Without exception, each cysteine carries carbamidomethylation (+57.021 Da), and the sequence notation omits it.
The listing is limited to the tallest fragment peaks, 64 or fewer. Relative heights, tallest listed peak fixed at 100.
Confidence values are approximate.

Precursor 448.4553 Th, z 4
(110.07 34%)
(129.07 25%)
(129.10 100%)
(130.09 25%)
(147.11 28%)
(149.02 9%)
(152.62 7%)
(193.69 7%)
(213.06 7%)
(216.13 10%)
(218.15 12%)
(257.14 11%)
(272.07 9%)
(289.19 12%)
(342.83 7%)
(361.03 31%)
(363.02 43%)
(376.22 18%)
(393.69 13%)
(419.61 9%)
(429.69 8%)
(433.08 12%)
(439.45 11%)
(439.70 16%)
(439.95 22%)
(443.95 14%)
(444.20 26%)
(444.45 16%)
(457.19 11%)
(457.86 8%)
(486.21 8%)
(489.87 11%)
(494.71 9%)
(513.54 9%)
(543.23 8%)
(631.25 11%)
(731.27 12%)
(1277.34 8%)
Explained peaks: y1 +K 147.11, y2 +A 218.15, y3 +A 289.19, y4 +S 376.22, y5++ +H 257.14, y8++ +GTD 393.69, y1-H2O 129.10, y1-NH3 130.09, b2-NH3 272.07, b4-H2O 486.21, b6-NH3 731.27, b7-H2O++ 429.69, b8-NH3++ 494.71, b11-NH3++ 631.25, prec-H2O++++ 443.95, prec-NH3++++ 444.20, immonium H 110.07, prec-NH3++++ iso1 444.45
Peptide call: QCSKEDKEGTDHSAAK
Probability: 0.90
Competing matches: none found
Theoretical neutral mass: 1789.7901 Da
Mass error: +1.1 ppm
Bonds covered: 6 of 15
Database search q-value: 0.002
From protein: Metabotropic glycine receptor (Gpr158, Q8C419)
Residues: 768-783
Species: Mus musculus
Observed mass: 1789.792 Da

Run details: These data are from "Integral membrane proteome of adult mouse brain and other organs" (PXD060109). The biological source of the sample is Mus musculus. Sample details: genotype: wild type; material: forebrain; extract: integral membrane fraction (carbonate-extracted); time: adult. Proteolysis: trypsin.